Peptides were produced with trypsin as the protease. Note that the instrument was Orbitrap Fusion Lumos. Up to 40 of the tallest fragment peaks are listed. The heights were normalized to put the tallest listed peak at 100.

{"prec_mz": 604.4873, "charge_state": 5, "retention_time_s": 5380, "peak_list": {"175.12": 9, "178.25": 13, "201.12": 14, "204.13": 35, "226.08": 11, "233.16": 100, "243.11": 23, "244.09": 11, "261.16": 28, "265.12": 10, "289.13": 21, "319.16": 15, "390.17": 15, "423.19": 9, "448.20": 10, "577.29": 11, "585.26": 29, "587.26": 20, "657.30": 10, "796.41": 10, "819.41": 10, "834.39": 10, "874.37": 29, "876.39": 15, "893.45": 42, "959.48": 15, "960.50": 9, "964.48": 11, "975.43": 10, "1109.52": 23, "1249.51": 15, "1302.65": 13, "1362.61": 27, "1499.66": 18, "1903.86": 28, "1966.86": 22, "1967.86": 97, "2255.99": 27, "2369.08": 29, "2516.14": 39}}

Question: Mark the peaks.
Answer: {"204.13": "y2 +GK", "319.16": "y3 +D", "448.20": "y4 +E", "585.26": "y5 +H", "874.37": "y8 +GTM", "1249.51": "y11 +DLM(ox)", "1362.61": "y12 +I", "1499.66": "y13 +H", "1967.86": "y17", "2255.99": "y19 +C(cam)K", "2369.08": "y20 +I", "2516.14": "y21 +F", "261.16": "b2 +FL", "1903.86": "y17-64", "975.43": "y17-18^2", "233.16": "a2", "243.11": "internal NQ", "289.13": "internal C(cam)K", "390.17": "internal NQF"}

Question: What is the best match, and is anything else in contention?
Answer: FLNQFIC(cam)KPNWAHIDLM(ox)GTMHEDGK (99%)

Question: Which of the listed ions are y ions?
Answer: y2, y3, y4, y5, y8, y11, y12, y13, y17, y19, y20 and y21.

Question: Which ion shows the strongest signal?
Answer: The ion at m/z 233.16 is a2, corresponding to the first 2 residues (FL), charge 1+, minus CO.

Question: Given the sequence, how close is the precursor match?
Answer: The error is +0.5 ppm, given a calculated m/z of 604.4870.